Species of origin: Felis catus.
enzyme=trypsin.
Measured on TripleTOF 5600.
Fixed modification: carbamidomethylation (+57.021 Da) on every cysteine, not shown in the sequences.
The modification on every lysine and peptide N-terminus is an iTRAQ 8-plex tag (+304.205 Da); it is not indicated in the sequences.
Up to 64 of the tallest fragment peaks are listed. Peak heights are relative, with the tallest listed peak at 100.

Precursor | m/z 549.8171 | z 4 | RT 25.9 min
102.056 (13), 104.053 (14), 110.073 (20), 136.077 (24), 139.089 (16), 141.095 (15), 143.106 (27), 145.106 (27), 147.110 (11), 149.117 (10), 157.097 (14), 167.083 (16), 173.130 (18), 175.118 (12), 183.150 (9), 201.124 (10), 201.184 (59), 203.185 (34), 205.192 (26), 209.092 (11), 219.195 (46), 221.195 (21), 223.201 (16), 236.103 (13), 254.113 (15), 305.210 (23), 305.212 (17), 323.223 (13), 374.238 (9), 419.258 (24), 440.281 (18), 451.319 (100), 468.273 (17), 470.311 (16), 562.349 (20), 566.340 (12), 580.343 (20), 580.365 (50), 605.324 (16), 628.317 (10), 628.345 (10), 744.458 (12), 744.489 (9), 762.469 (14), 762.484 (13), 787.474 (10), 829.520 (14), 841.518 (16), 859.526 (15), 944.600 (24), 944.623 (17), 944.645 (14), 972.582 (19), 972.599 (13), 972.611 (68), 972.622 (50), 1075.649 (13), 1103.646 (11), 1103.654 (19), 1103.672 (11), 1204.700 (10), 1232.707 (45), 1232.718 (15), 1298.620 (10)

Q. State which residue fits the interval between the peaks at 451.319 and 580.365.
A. The residue mass of glutamate (E) is 129.043, which matches the gap of 129.046.

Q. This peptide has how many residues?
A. Length: 14 residues.

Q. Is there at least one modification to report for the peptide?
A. No reportable modification.

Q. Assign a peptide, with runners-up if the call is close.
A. RITSPLMEPSSIEK
Probability correct: 99%

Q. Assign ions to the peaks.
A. 102.056 is imm(E) | 104.053 is imm(M) | 305.212 is whole tag | 451.319 is y1 | 562.349 is y2-H2O | 580.365 is y2 | 744.458 is b4-H2O | 762.469 is y4-H2O | 762.484 is b4 | 841.518 is b5-H2O | 859.526 is b5 | 944.623 is a6 | 972.611 is b6 | 1103.654 is b7 | 1204.700 is a8 | 1232.707 is b8

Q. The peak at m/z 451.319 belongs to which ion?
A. Peak m/z 451.319 -> y1: the last residue (K), charge 1+.

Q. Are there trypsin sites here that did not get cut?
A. 1 missed: after R1.

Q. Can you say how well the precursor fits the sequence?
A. From the calculated m/z, 549.8184, an error of -2.4 ppm follows.